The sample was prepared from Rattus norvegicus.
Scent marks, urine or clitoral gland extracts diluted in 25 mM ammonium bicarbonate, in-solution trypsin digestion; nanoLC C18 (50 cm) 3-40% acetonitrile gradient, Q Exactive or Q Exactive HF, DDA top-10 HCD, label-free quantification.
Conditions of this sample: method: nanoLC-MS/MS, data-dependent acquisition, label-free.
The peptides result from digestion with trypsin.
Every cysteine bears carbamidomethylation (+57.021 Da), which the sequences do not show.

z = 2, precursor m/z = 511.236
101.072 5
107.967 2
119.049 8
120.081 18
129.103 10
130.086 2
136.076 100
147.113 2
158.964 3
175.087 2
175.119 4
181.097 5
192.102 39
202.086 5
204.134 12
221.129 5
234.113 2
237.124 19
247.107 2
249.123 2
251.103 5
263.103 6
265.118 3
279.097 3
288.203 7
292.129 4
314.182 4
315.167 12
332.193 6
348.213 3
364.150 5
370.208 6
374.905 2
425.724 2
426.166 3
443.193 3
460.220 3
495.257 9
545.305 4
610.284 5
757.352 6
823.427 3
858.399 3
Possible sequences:
1. YTFDYQGK | 99%
Modifications: none | Calculated monoisotopic mass: 1020.4553 Da | Share of listed intensity explained: 71% | Cleavages seen: 7 of 7 | Neutral mass: 1020.457 Da | Stretches of unproven order: none
Matched peaks:
147.113  y(1)
204.134  y(2)
332.193  y(3)
495.257  y(4)
610.284  y(5)
757.352  y(6)
858.399  y(7)
265.118  b(2)
129.103  y(1)-18
130.086  y(1)-17
314.182  y(3)-18
315.167  y(3)-17
247.107  b(2)-18
237.124  a(2)
221.129  internal-TF-28
249.123  internal-TF
251.103  internal-DY-28
263.103  internal-FD
279.097  internal-DY
292.129  internal-YQ
364.150  internal-TFD
426.166  internal-FDY
101.072  immonium Q
120.081  immonium F
136.076  immonium Y